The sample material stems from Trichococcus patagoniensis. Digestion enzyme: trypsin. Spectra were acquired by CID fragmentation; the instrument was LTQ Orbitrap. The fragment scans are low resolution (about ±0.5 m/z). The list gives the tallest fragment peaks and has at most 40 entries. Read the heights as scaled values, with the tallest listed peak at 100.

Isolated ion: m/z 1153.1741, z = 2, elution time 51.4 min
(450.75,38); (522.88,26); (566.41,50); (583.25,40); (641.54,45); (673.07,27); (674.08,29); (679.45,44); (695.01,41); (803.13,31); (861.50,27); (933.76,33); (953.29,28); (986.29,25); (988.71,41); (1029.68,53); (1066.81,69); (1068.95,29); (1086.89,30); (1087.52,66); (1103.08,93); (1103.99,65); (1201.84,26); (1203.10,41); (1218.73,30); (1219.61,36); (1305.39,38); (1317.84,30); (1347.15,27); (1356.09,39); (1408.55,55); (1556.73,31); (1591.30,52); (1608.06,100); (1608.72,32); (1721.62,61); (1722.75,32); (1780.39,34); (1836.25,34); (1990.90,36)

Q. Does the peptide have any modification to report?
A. The answer is no.

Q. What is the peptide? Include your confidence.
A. TANIALIQYVDGIKTYIIAPK
ID confidence: very strong, 99%

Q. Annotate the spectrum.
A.
  933.76 y_8
  1218.73 y_11
  1317.84 y_12
  1608.72 y_14
  861.50 y_15++
  953.29 y_17++
  1103.08 y_20++
  988.71 b_9
  1087.52 b_10
  1201.84 y_11-NH3
  566.41 b_6-H2O
  679.45 b_7-H2O

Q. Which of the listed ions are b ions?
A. b9 and b10.